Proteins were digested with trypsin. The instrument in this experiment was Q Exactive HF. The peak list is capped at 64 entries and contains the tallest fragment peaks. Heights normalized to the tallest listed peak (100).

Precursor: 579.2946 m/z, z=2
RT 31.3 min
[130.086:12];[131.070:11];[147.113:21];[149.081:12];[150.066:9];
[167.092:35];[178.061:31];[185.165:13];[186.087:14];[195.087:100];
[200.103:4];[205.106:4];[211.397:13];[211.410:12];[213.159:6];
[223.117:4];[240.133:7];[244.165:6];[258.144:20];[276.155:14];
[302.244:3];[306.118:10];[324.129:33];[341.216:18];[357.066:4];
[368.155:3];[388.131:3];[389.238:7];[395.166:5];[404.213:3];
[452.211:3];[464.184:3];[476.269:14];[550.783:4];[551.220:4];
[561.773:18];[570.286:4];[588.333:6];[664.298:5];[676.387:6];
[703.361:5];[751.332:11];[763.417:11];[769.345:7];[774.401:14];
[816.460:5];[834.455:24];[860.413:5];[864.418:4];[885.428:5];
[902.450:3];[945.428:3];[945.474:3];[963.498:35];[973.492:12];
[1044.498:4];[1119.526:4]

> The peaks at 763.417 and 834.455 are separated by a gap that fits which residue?
A gap of 71.038 fits alanine (A), residue mass 71.037.

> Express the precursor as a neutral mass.
1156.575 Da, from (m/z − 1.00728) × 2.

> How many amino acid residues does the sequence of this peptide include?
Peptide length = 11 residues.

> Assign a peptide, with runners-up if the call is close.
GHEASSLSLEK
Est. probability: 99%

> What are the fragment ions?
y1-NH3 (130.086) | y1 (147.113) | a2 (167.092) | b2 (195.087) | y2-H2O (258.144) | y2 (276.155) | b3-H2O (306.118) | b3 (324.129) | y3 (389.238) | b4 (395.166) | b5-H2O (464.184) | y4 (476.269) | y10++ (550.783) | b6-H2O (551.220) | precursor-H2O++ (570.286) | b7-H2O (664.298) | y6 (676.387) | b8-H2O (751.332) | y7 (763.417) | b8 (769.345) | y8 (834.455) | b9-H2O (864.418) | y9 (963.498)

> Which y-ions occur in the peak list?
y1, y2, y3, y4, y6, y7, y8, y9 and y10.

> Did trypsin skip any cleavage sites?
No.